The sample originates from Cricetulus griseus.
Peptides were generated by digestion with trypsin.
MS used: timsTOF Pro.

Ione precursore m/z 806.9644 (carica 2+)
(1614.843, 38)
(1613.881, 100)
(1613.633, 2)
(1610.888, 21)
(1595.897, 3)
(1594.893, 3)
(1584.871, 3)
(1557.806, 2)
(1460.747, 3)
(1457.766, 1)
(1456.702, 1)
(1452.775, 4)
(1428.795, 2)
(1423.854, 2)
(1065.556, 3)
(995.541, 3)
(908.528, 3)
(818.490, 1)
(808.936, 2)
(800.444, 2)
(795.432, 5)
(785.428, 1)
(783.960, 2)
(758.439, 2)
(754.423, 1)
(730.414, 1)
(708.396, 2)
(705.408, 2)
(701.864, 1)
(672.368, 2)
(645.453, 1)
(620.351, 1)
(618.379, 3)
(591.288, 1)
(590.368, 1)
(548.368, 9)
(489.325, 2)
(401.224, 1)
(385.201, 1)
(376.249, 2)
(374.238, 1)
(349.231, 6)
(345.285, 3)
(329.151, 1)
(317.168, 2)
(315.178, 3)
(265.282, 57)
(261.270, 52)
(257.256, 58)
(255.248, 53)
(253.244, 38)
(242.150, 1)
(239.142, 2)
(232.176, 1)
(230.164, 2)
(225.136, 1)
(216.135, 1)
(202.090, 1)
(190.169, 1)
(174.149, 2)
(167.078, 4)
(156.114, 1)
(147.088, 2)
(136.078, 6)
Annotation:
y2 548.368
y3 708.396
y4 795.432
y5 908.528
y6 995.541
b1 376.249
b3 618.379
b4 705.408
b5 818.490
b7 1065.556
Match: [TMTpro]-ALESLSC[Carbamidomethyl]PK[TMTpro]
Probability correct: 0.90
Formula: C58[13C]14H123N13[15N]4O21S; Calculated monoisotopic mass: 1611.9151 Da; Intensity explained: 6%; Bonds covered: 6 of 8; Observed mass: 1611.914 Da; Residues the ladder does not order: L2-E3, P8-K9